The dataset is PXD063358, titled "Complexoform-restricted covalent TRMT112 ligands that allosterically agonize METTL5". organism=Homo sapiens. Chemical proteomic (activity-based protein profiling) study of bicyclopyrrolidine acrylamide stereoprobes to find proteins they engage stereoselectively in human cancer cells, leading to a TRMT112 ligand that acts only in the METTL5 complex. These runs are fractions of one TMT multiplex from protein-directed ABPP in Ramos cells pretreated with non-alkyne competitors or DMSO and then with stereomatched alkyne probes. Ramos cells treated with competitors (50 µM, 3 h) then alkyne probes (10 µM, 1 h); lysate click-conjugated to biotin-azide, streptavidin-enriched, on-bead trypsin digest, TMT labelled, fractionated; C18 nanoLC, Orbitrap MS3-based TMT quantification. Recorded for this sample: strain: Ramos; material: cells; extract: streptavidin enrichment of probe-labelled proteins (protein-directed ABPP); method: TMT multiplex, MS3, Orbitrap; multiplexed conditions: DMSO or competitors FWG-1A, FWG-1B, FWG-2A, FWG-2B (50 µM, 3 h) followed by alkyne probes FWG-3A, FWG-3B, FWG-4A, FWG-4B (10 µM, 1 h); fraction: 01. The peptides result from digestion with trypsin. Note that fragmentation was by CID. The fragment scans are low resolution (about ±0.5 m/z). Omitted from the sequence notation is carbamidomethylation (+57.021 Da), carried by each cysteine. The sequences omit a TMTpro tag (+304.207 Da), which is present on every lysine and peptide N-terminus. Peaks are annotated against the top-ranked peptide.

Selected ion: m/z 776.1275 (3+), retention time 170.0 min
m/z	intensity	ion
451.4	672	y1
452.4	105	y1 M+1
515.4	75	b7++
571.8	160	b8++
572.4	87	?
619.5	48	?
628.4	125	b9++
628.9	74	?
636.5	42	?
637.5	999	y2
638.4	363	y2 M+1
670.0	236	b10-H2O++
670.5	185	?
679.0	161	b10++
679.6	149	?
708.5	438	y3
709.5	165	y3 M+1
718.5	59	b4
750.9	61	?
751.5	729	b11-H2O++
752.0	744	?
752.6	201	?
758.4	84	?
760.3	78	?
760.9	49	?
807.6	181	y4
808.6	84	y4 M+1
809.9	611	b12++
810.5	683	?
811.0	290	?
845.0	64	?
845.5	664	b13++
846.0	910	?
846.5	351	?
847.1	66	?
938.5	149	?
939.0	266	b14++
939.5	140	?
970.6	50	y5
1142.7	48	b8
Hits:
* IVSNPVDILTYVAWK: confident, 99%
Monoisotopic mass: 2325.3593 Da; Error: +0.6 ppm; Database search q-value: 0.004; Residues the ladder does not order: I1-N4, P5-D7